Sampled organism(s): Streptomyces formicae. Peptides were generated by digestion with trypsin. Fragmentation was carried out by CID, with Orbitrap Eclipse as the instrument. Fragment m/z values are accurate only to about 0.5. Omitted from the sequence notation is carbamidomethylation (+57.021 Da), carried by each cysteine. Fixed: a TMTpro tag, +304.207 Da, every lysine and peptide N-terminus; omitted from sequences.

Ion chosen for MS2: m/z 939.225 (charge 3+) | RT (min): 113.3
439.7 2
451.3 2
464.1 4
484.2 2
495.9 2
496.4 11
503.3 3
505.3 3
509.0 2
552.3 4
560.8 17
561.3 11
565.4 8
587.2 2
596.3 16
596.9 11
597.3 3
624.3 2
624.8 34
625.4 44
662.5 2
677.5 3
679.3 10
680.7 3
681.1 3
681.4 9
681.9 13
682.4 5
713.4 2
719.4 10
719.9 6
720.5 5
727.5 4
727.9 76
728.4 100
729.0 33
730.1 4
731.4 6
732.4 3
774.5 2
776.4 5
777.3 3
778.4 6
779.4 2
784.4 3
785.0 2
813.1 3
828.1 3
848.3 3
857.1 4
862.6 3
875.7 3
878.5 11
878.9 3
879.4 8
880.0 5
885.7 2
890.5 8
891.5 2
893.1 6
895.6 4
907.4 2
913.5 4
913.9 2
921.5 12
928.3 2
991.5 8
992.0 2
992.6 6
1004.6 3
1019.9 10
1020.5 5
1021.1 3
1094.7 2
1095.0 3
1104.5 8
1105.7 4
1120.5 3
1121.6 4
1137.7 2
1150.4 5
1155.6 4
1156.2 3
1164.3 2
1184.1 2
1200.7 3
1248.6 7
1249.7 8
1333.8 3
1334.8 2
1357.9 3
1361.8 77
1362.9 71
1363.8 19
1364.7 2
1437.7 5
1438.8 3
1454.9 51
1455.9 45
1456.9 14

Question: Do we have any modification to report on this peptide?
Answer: No modification to report.

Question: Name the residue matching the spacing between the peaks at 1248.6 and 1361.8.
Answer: Between the peaks lies a gap of 113.2, matching leucine or isoleucine (L/I), for which the residue mass is 113.1.

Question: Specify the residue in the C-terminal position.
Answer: Lysine, K.

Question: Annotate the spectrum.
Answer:
mz,ion
451.3,y1 +K
679.3,y4 +NGG
778.4,y5 +V
1104.5,y8 +LNV
1454.9,y12
728.4,y12^2+
784.4,y13^2+ +L
731.4,b4
878.5,b5 +F
1120.5,b7 +LE
560.8,b7^2+
596.3,b8^2+ +A
1248.6,b9 +G
624.8,b9^2+
1361.8,b10 +L
681.4,b10^2+
1019.9,b17^2+
496.4,y7^2+ or b6^2+
991.5,y7 or b6
732.4,b4 iso1
779.4,y5 iso1
1105.7,y8 iso1
1362.9,b10 iso1
1455.9,y12 iso1

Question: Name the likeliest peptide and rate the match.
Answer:
1. LAELFLEAGLPPGVLNVVNGGK (very strong, 99%)

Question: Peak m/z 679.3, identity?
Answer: You are looking at y4 at m/z 679.3, which corresponds to the last 4 residues (NGGK), charge 1+.

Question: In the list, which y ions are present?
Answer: y1, y4, y5, y8, y12 and y13.

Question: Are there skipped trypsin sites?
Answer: Zero missed sites.